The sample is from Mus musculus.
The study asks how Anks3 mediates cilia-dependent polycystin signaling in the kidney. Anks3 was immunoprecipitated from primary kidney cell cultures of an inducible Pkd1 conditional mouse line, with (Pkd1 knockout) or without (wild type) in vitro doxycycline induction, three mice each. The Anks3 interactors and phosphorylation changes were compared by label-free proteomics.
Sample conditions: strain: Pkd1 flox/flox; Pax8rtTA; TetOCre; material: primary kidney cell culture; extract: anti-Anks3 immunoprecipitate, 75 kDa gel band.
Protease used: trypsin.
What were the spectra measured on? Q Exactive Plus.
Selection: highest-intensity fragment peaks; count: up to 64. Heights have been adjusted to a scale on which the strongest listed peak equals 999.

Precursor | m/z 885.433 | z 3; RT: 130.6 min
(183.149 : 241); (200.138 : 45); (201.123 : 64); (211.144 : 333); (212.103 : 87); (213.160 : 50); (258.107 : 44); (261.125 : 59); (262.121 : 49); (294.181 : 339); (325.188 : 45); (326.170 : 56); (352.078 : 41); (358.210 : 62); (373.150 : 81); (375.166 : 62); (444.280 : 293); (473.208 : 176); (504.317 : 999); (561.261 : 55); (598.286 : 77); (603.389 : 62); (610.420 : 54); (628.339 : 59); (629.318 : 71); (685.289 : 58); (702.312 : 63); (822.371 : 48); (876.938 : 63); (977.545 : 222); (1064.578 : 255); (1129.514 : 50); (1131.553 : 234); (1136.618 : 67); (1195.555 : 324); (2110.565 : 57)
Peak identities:
y2 294.181
y4 504.317
y5 603.389
y8 977.545
y9 1064.578
b2-H2O 212.103
b3-H2O 325.188
b3-NH3 326.170
b4-NH3 473.208
b6-H2O 702.312
b10-H2O 1129.514
internal-PI-CO 183.149
internal-PI 211.144
internal-EQ 258.107
internal-IM[Oxidation] 261.125
internal-PIF 358.210
internal-PNY 375.166
Top hit: QTIM[Oxidation]ETLEQGPM[Oxidation]QASPNYVPIFK
Conf.: weak, 60%
Lower-ranked matches: none